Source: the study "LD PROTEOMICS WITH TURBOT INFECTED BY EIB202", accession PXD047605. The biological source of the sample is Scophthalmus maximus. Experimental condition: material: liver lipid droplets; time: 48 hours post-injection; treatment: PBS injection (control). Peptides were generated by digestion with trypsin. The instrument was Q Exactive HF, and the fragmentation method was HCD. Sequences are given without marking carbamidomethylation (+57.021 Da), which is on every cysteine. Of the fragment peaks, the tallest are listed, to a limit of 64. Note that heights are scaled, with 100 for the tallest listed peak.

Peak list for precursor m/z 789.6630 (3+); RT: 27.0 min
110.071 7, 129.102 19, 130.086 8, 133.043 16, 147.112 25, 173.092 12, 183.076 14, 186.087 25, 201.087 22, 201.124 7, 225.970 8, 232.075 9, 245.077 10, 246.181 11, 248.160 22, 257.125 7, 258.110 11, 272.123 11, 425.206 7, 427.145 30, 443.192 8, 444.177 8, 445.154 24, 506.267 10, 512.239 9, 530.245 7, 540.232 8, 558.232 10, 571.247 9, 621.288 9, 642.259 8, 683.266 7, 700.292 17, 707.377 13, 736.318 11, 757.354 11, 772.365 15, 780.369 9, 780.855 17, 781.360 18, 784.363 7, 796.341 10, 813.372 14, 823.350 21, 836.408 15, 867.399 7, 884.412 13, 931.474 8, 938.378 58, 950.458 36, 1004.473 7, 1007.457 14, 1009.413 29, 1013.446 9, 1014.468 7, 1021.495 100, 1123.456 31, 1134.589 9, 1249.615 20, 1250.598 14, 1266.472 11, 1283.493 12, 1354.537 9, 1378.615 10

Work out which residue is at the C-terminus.
Lysine, symbol K.

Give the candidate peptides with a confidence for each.
ANADAQELAEACNADSDDMEVK [high, 99%]

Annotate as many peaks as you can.
938.378 y8
1123.456 y10
1009.413 y9
186.087 b2
147.112 y1
823.350 y7
129.102 y1-H2O
700.292 b7
133.043 C(cam) immonium
813.372 b8
884.412 b9
1283.493 y11
736.318 y6
246.181 y2
258.110 internal-ADA
1266.472 y11-NH3
272.123 internal-AEA
506.267 y4
796.341 b8-NH3
1354.537 y12
571.247 b6
621.288 y5
1013.446 b10
443.192 b5
642.259 y11^2
130.086 y1-NH3
867.399 b9-NH3
683.266 b7-NH3
257.125 b3

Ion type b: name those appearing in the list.
b2, b3, b5, b6, b7, b8, b9 and b10.